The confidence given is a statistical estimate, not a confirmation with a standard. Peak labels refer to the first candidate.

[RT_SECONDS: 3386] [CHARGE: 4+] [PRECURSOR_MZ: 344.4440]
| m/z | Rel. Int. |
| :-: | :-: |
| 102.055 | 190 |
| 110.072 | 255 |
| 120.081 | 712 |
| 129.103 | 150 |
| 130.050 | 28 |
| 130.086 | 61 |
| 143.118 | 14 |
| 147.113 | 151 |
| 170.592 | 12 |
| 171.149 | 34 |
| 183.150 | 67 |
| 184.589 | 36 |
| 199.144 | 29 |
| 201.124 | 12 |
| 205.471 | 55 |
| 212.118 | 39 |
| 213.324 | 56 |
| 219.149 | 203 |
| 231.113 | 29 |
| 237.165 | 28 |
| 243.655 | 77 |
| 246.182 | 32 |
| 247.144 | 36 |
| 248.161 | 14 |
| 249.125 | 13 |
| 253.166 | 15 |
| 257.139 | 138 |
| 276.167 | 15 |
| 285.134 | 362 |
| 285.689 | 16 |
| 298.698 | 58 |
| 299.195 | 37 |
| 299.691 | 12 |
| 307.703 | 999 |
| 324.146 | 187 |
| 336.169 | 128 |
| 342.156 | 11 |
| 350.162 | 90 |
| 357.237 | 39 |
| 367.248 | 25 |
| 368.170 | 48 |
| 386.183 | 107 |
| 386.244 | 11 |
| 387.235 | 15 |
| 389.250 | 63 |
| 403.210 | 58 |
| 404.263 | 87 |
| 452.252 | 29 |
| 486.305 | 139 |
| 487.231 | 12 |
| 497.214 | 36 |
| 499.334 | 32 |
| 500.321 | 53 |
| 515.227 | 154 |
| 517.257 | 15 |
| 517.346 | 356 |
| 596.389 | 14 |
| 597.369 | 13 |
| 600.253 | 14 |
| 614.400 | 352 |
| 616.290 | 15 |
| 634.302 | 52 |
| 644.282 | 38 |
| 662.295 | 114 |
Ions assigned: 147.113 [y1], 248.161 [y2], 404.263 [y3], 517.346 [y4], 614.400 [y5], 307.703 [y5^2], 205.471 [y5^3], 357.237 [y6^2], 285.134 [b2], 386.183 [b3], 515.227 [b4], 662.295 [b5], 129.103 [y1-18], 130.086 [y1-17], 387.235 [y3-17], 499.334 [y4-18], 500.321 [y4-17], 596.389 [y5-18], 597.369 [y5-17], 298.698 [y5-18^2], 368.170 [b3-18], 184.589 [b3-18^2], 497.214 [b4-18], 644.282 [b5-18], 257.139 [a2], 487.231 [a4], 634.302 [a5], 219.149 [int(FV-28)], 231.113 [int(FT-18)], 247.144 [int(FV)], 249.125 [int(FT)], 367.248 [int(PLR)], 102.055 [immonium E], 110.072 [immonium H], 120.081 [immonium F]
Top hit: HFTEFVPLRTK - 99%
Modified residues: none
Molecular formula: C65H99N17O16
Error: +1.0 ppm
Protein match: V-type proton ATPase catalytic subunit A (Atp6v1a, P50516)
Neutral mass: 1373.747 Da
Residues whose order the peaks leave open: H1-F2

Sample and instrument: Material from Mus musculus was analysed. Recorded for this sample: strain: C57BL/10J; extract: SDS lysate, MED FASP LysC and trypsin digest. The digesting enzyme was trypsin. Spectra were acquired by HCD fragmentation; the instrument was Q Exactive HF.